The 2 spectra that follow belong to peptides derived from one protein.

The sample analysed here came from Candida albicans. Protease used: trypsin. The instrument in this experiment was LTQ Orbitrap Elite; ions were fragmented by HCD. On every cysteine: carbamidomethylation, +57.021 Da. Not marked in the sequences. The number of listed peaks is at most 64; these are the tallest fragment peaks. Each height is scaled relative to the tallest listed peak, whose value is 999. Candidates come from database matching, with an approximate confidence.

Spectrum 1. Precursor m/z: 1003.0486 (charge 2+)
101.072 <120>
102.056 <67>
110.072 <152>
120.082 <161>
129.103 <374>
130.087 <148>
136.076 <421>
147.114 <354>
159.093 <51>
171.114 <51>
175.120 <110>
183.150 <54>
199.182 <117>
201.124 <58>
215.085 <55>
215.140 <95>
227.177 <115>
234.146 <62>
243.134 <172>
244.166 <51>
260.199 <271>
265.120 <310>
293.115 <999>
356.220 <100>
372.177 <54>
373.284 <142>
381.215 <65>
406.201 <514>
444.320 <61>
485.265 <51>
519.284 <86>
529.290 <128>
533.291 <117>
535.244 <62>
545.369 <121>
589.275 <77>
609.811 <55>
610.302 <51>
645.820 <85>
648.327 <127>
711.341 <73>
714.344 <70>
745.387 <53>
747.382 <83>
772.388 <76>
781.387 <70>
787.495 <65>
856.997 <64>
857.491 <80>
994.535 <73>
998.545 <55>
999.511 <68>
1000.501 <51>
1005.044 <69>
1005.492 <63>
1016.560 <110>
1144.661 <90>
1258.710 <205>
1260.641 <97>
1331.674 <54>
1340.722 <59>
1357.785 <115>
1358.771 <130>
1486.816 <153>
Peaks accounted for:
102.06	imm E
129.10	y1-H2O
130.09	y1-NH3
136.08	imm Y
147.11	y1
199.18	internal LL-CO
215.14	internal EL-CO
227.18	internal LL
243.13	internal EL
260.20	y2
265.12	a2
293.12	b2
356.22	internal ELL
373.28	y3
406.20	b3
444.32	y4
485.27	internal ELLE
519.28	b4
545.37	y5
609.81	b10²⁺
648.33	b5
772.39	b13-H2O²⁺
781.39	b13²⁺
787.50	y7
857.00	y15²⁺
857.49	y15²⁺ M+1
994.54	p-NH3²⁺
998.55	y9-H2O
1016.56	y9
1144.66	y10
1258.71	y11
1331.67	b11
1357.79	y12
1486.82	y13
Rank 1: YELLEVNKNDLETALIK (high, 99%)

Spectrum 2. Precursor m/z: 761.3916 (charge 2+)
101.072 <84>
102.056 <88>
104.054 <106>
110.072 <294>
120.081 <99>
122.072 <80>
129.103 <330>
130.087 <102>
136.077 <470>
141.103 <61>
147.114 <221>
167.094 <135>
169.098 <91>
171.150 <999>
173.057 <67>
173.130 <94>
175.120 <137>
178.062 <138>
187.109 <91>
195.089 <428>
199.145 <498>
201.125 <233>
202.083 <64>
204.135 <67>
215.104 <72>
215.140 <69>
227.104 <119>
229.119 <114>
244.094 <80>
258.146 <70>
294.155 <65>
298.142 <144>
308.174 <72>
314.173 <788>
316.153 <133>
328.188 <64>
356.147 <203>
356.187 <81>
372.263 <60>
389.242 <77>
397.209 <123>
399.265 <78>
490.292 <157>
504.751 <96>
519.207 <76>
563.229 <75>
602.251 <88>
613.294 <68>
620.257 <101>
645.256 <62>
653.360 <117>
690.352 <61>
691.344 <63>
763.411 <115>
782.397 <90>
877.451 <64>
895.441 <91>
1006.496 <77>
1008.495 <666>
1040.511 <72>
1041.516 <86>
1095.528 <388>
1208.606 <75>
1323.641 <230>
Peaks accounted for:
102.06	imm E
129.10	y1-H2O
130.09	y1-NH3
136.08	imm Y
147.11	y1
171.15	a2
173.13	internal LS-CO
187.11	internal VD-CO
199.15	b2
201.13	internal LS
215.10	internal VD
215.14	internal TL
227.10	internal PE
229.12	internal DL
258.15	y2-H2O
298.14	internal DLS-H2O
314.17	b3
316.15	internal DLS
328.19	internal VDL
356.15	internal PEE
389.24	y3
490.29	y4
504.75	y8²⁺
620.26	internal PEEYT
653.36	y5
782.40	y6
1008.50	y8
1095.53	y9
1208.61	y10
1323.64	y11
Rank 1: VVDLSPEEYTLEK (high, 99%)

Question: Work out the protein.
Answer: Methylenetetrahydrofolate dehydrogenase [NAD(+)] (CAALFM_C404720WA, A0A1D8PM44).

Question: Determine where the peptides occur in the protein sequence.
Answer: YELLEVNKNDLETALIK (64-80), VVDLSPEEYTLEK (224-236).

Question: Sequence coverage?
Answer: The peptides include 30 of the 323 residues of the protein (9%).